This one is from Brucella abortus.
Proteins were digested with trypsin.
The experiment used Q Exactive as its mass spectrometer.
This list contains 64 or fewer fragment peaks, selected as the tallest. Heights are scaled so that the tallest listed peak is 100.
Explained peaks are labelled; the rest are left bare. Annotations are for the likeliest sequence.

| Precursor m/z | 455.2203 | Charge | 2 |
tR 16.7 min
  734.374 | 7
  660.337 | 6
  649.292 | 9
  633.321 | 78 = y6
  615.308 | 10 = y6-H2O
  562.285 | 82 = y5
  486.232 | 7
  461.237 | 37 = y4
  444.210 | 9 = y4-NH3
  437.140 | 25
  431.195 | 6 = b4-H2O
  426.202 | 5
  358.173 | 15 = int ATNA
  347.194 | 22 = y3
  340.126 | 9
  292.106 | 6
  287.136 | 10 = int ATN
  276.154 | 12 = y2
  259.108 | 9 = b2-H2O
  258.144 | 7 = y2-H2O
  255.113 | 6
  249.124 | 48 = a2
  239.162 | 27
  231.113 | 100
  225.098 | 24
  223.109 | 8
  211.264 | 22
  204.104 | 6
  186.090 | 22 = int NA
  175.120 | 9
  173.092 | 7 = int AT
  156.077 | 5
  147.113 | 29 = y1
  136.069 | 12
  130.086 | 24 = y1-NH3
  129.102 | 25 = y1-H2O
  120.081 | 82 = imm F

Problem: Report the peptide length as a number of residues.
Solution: 8 residues in total.

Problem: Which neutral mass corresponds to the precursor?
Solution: Using (m/z − 1.00728) × 2, the mass is 908.426 Da.

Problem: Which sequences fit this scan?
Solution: EFATNAEK
Est. probability: 99%
Close rivals: none close

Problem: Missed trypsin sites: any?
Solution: Missed sites: 0.

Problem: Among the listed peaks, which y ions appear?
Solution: y1, y2, y3, y4, y5 and y6.

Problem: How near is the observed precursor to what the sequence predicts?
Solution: That is an error of +2.3 ppm, since the calculated m/z is 455.2193.

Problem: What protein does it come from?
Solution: nitrate reductase (quinone) (narG, Q577B4), residues 526 to 533.